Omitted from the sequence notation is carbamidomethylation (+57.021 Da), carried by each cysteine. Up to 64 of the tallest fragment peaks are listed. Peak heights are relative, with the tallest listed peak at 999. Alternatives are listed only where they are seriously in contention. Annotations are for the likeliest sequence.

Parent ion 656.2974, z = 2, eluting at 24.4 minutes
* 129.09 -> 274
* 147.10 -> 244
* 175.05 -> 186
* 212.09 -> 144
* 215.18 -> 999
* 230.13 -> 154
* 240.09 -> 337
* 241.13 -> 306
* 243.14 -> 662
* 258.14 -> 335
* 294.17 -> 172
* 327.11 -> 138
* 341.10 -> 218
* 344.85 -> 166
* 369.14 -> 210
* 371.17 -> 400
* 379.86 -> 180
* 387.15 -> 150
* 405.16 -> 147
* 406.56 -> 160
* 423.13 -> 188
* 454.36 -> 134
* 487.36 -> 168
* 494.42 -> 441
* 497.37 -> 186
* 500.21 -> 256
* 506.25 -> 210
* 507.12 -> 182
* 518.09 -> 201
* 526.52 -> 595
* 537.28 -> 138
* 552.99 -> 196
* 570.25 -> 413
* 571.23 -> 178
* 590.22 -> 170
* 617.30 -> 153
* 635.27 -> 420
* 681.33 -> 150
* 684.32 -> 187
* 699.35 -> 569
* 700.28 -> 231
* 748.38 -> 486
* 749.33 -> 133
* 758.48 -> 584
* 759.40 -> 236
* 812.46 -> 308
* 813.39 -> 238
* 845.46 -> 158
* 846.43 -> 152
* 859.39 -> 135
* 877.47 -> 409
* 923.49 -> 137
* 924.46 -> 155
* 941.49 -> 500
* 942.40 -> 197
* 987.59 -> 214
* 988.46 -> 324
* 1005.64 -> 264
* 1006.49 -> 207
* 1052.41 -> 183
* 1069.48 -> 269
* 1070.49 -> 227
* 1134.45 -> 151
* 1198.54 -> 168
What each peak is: y1 147.10 | y2 294.17 | y3 423.13 | y4 570.25 | y5 699.35 | y6 812.46 | y7 941.49 | y8 1069.48 | y9 1198.54 | b2 243.14 | b3 371.17 | b4 500.21 | y1-H2O 129.09 | y3-H2O 405.16 | y5-H2O 681.33 | y8-NH3 1052.41 | a2 215.18 | y4 isotope 571.23 | y5 isotope 700.28 | y7 isotope 942.40 | y8 isotope 1070.49
Candidate: IEQEIEM[Oxidation]EM[Oxidation]K (confidence 99%)
Precursor error: +5.2 ppm | Matched intensity: 40% | Cleavages seen: 9 of 9 | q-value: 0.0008 | Source protein: Titin (TTN, Q8WZ42) | Location: 3444-3453 | Species: Homo sapiens | Precursor neutral mass: 1310.580 Da | Residues the ladder does not order: none

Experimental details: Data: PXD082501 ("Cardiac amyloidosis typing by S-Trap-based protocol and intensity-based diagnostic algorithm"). In terms of species, the sample is from Homo sapiens. Conditions of this sample: material: endomyocardial biopsy, amyloid-rich microdissected area; clinical group: cardiac amyloidosis; extract: S-Trap tryptic digest. Digestion protease: trypsin. For these measurements the instrument was Orbitrap Fusion and fragmentation was done by HCD. Low-resolution MS/MS; allow 0.5 m/z on fragment masses.